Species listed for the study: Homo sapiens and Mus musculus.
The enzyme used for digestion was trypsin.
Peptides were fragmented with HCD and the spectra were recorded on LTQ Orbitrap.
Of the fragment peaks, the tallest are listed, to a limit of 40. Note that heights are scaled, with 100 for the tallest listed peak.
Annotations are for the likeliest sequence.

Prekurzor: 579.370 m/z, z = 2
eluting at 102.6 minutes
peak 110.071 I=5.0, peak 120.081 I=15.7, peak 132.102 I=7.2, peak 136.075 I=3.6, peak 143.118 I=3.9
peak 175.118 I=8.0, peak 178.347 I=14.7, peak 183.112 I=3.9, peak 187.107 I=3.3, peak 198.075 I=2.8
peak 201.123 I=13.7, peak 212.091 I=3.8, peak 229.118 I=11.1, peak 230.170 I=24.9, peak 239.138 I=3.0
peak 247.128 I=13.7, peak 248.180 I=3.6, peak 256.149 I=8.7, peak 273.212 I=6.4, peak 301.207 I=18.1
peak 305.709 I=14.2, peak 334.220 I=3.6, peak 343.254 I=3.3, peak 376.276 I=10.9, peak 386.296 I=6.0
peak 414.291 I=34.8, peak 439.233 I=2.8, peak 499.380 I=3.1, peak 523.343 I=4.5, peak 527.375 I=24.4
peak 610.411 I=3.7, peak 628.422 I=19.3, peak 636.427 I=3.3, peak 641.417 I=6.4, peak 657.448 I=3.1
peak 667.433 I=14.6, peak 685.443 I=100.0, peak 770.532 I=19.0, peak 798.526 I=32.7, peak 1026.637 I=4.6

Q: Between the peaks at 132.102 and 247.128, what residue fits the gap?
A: Peak-to-peak difference 115.026; matches aspartate (D), residue mass 115.027.

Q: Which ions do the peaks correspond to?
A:
132.102: y1
247.128: y2
301.207: b1
414.291: b2
527.375: b3
628.422: b4
685.443: b5
798.526: b6
1026.637: b8
229.118: y2-H2O
610.411: b4-H2O
667.433: b5-H2O
273.212: a1
386.296: a2
499.380: a3
657.448: a5
770.532: a6
230.170: cleaved tag

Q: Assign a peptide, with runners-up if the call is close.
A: [TMT6plex]-ALLTGLLDL, 0.99

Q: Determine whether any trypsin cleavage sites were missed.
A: None present.

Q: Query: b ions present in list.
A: b1, b2, b3, b4, b5, b6 and b8.

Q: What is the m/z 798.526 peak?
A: m/z 798.526: b6, the first 6 residues (ALLTGL), charge 1+.

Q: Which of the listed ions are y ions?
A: y1 and y2.